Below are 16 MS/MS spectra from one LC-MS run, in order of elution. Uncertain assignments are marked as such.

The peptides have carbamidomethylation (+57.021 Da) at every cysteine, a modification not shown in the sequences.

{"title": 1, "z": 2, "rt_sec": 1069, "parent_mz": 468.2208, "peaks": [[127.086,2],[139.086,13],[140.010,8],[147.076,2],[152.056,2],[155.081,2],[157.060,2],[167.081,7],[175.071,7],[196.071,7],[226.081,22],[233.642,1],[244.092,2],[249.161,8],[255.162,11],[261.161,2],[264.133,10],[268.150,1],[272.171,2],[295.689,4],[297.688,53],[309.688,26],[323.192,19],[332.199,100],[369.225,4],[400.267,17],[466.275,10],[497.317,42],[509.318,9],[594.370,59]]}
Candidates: {"SSS(ph)PPPRK": "80%", "another sequence or form": "20%"}
Observed mass: 934.427 Da
Peak assignments: a2 = 147.08, b2-H2O = 157.06, b2 = 175.07, b3-H3PO4 = 244.09, y4 2+ = 249.16, y5 2+ = 297.69, y6-H3PO4 2+ = 332.20, y3 = 400.27, y4 = 497.32, y5 = 594.37

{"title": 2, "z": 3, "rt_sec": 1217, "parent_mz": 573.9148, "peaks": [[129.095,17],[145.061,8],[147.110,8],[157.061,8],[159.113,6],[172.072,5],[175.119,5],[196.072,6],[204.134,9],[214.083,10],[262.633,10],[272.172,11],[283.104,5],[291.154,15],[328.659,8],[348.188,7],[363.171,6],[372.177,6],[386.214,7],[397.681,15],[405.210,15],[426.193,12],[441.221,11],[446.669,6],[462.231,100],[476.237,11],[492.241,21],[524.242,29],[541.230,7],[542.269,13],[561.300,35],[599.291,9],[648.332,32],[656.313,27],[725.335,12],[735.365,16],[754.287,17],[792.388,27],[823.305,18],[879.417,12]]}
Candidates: {"RTNS(ph)TGGSSGSSVGGGSGK": "60%", "RT(ph)NSTGGSSGSSVGGGSGK": "25%", "RTNST(ph)GGSSGSSVGGGSGK": "10%"}
Too few site-determining ions to place the modification firmly.
Observed mass: 1718.723 Da
Peak assignments under the best match: internal-GS = 145.06, internal-GGG = 172.07, y2 = 204.13, b7-H3PO4 2+ = 328.66, y4 = 348.19, b8-H3PO4 2+ = 372.18, y5 = 405.21, b4-H3PO4 = 441.22, y6 = 462.23, b5-H3PO4 = 542.27, y7 = 561.30, b6-H3PO4 = 599.29, y8 = 648.33, b7-H3PO4 = 656.31, y9 = 735.37, b7 = 754.29, y10 = 792.39, b8-H2O = 823.31, y11 = 879.42

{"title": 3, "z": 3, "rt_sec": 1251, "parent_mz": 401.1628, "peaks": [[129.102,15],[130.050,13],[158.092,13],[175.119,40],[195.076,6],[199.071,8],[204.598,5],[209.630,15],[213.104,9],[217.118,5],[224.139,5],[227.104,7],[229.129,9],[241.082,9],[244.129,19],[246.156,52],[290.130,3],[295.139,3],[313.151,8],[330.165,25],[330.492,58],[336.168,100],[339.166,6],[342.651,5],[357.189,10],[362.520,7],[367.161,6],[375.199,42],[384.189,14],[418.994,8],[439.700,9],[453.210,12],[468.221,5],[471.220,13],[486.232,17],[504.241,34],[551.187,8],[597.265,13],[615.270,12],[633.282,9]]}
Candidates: {"KDS(ph)ASEEEAR": "75%", "KDSAS(ph)EEEAR": "20%"}
Too few site-determining ions to place the modification firmly.
Observed mass: 1200.467 Da
Peak assignments under the best match: y1-NH3 = 158.09, y1 = 175.12, b2-NH3 = 227.10, y2-NH3 = 229.13, b2 = 244.13, y2 = 246.16, b3-H3PO4 = 313.15, y3-H2O = 357.19, y3 = 375.20, b4-H3PO4 = 384.19, b5-H3PO4 = 471.22, y4-H2O = 486.23, y4 = 504.24, b5-H2O = 551.19, y5-H2O = 615.27, y5 = 633.28

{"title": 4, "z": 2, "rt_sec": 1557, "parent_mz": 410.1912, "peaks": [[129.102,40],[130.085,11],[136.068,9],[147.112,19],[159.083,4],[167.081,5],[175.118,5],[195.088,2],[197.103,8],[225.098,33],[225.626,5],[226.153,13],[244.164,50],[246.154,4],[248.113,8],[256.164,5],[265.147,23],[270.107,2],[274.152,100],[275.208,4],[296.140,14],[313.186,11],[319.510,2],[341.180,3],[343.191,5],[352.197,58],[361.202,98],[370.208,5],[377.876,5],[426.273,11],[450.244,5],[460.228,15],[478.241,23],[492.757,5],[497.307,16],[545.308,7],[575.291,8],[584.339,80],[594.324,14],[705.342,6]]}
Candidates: {"HSAIS(ph)PK": "95%"}
Molecular formula: C32H55N10O13P | Cleavages seen: 4 of 6 | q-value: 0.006 | Observed mass: 818.368 Da
Peak assignments: y1-H2O = 129.10, y1-NH3 = 130.09, y1 = 147.11, a2 = 197.10, b2 = 225.10, y2-H2O = 226.15, y2 = 244.16, b3 = 296.14, y3-H3PO4 = 313.19, precursor-H3PO4 2+ = 361.20, y4-H3PO4 = 426.27, b5-H3PO4 = 478.24, y5-H3PO4 = 497.31, b6-H3PO4 = 575.29, y6-H3PO4 = 584.34

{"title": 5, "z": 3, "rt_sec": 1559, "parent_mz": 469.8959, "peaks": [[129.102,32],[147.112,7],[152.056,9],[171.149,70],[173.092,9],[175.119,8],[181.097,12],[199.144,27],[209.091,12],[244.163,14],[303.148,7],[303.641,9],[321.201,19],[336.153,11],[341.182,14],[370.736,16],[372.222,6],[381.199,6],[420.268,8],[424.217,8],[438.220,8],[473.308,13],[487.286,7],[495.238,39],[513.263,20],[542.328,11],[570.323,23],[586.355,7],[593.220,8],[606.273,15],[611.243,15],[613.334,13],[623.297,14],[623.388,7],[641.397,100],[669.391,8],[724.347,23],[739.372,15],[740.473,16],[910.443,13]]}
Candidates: not identified
Observed mass: 1406.666 Da

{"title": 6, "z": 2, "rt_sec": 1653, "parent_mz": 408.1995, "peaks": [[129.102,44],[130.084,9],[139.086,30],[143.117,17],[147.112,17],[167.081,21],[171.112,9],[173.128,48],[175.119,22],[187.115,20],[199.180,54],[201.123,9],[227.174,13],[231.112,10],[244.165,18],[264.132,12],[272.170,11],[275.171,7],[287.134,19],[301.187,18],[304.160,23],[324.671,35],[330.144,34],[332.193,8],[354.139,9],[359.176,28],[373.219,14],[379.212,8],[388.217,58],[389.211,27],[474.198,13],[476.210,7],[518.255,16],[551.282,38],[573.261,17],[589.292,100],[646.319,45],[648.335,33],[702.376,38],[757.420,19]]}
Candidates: unidentified
Observed mass: 814.384 Da

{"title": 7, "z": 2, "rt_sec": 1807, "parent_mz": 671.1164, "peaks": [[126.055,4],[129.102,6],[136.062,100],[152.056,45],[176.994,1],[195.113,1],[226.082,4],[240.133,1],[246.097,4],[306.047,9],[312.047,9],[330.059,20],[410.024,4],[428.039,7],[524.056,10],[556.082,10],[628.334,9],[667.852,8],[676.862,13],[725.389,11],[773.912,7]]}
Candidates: none found
Observed mass: 1340.218 Da

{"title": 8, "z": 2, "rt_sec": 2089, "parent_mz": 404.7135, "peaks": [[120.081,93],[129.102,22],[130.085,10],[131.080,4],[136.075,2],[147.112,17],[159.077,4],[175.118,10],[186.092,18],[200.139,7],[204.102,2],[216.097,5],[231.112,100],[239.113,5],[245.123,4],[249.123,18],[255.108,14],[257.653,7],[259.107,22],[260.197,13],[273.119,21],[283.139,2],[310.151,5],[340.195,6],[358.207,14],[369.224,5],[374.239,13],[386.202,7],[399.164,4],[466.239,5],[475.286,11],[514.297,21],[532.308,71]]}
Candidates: {"EFGTNIK": "98%"}
Molecular formula: C36H57N9O12 | Cleavages seen: 6 of 6 | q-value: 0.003 | Observed mass: 807.412 Da
Peak assignments: immonium F = 120.08, y1-H2O = 129.10, y1-NH3 = 130.09, internal-GT-CO = 131.08, y1 = 147.11, internal-GT = 159.08, internal-TN = 216.10, a2 = 249.12, internal-GTN-H2O = 255.11, y5-H2O 2+ = 257.65, b2-H2O = 259.11, y2 = 260.20, internal-GTN = 273.12, y6 2+ = 340.20, y3 = 374.24, internal-GTNI = 386.20, y4 = 475.29, y5-H2O = 514.30, y5 = 532.31

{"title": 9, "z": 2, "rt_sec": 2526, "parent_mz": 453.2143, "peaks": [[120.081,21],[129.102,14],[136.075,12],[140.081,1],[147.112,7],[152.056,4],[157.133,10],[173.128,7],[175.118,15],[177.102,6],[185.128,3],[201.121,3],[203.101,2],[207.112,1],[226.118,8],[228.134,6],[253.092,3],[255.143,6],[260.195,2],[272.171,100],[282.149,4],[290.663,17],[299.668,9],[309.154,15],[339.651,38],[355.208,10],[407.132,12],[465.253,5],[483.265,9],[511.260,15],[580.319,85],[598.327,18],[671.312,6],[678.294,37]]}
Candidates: no reliable match
Observed mass: 904.414 Da

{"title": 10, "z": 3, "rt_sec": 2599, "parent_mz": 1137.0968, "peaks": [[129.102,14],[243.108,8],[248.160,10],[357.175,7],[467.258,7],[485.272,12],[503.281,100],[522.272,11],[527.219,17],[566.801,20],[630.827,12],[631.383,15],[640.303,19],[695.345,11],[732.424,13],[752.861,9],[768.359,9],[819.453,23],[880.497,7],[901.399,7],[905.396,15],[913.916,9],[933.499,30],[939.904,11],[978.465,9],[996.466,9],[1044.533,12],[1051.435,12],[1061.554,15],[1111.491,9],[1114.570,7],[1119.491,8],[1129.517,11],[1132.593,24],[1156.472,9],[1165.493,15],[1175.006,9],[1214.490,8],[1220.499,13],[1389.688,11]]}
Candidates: unidentified
Observed mass: 3408.269 Da

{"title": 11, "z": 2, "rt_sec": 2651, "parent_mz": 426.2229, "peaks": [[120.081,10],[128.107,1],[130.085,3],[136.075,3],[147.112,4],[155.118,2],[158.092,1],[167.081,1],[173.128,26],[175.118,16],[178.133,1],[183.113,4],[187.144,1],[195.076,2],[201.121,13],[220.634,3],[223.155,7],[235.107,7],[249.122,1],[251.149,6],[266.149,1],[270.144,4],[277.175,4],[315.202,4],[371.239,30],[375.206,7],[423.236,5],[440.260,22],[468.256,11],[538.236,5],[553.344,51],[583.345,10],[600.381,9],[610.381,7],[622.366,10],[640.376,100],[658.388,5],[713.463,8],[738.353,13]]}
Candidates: unidentified
Observed mass: 850.431 Da

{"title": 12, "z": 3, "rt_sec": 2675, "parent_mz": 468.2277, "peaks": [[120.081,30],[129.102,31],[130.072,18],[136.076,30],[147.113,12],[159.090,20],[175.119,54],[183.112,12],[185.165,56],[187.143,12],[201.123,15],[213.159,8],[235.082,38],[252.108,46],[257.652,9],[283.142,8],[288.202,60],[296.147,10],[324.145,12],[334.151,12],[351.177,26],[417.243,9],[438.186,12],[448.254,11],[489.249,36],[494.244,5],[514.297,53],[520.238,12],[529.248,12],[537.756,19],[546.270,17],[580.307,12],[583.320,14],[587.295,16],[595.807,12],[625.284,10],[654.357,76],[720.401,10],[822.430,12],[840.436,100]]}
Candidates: {"IVNHWAS(ph)PELR via the M+1 peak": "90%"}
Molecular formula: C60H93N18O19P | Cleavages seen: 5 of 10 | Observed mass: 1401.661 Da (M+1 peak)
Peak assignments: immonium W = 159.09, y1 = 175.12, a2 = 185.17, b2 = 213.16, internal-NH = 252.11, y4 2+ = 257.65, y2 = 288.20, internal-HW-CO = 296.15, internal-HW = 324.15, internal-VNH = 351.18, y3 = 417.24, internal-NHW = 438.19, y8-H3PO4 2+ = 489.25, y4 = 514.30, y9-H3PO4 2+ = 546.27, y5-H3PO4 = 583.32, y10-H3PO4 2+ = 595.81, y6-H3PO4 = 654.36, y7-H3PO4 = 840.44

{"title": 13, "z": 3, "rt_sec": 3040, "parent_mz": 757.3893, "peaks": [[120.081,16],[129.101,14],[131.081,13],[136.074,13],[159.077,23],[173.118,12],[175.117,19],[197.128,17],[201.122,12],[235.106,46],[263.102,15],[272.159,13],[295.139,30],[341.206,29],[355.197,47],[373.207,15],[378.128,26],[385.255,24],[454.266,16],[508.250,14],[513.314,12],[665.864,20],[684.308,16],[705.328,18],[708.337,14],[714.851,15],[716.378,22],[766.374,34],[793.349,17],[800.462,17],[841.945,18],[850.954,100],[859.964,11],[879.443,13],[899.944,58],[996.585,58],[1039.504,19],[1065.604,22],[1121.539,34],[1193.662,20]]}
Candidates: no reliable match
Observed mass: 2269.146 Da

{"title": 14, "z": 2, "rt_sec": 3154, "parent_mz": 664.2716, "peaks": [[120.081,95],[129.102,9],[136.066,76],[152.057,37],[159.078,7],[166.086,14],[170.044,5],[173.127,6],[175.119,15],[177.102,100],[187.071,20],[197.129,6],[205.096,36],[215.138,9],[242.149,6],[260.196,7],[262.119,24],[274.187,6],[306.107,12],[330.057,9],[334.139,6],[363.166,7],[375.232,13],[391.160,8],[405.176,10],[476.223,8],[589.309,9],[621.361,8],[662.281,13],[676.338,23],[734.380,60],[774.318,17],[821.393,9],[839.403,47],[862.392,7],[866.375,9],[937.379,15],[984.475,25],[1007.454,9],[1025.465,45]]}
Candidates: {"GFGEYSRS(ph)PTF": "90%", "GFGEYSRSPT(ph)F": "5%"}
Too few site-determining ions to place the modification firmly.
Molecular formula: C57H79N14O21P | Cleavages seen: 5 of 10 | Observed mass: 1326.529 Da
Peak assignments under the best match: immonium F = 120.08, y1 = 166.09, a2 = 177.10, internal-GE = 187.07, b2 = 205.10, b3 = 262.12, internal-FGE = 334.14, a4 = 363.17, b4 = 391.16, y5-H3PO4 = 589.31, y6-H3PO4 = 676.34, y6 = 774.32, y7-H3PO4 = 839.40, b8-H3PO4 = 866.38, y7 = 937.38, y9-H3PO4 = 1025.47

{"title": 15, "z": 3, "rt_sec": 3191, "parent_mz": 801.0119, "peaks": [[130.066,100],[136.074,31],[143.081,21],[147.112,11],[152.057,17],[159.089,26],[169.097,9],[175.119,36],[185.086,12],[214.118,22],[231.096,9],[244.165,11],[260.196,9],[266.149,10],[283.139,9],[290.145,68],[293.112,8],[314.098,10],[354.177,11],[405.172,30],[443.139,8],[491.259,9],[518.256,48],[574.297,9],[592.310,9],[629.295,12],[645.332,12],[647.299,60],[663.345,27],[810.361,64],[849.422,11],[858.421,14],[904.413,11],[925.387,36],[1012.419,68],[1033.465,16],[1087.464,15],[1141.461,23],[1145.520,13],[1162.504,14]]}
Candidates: not identified
Observed mass: 2400.014 Da

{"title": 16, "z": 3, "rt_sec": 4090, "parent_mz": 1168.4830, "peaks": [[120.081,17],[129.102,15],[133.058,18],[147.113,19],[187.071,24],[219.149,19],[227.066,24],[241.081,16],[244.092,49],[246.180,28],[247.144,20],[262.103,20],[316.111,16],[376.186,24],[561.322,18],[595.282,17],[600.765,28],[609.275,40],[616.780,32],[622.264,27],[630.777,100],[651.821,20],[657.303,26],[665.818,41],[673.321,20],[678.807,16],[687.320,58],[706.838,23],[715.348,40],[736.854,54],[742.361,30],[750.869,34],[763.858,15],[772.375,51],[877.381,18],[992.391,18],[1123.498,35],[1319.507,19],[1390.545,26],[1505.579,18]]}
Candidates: no reliable match
Observed mass: 3502.427 Da

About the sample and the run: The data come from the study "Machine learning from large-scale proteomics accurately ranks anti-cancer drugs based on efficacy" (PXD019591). Organism: Homo sapiens. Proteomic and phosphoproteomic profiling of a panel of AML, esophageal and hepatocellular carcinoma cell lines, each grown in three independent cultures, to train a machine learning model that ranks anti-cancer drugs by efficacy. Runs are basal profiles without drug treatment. Recorded for this sample: material: cancer cell line. Protease for the digest: trypsin. Spectrometer: Q Exactive Plus.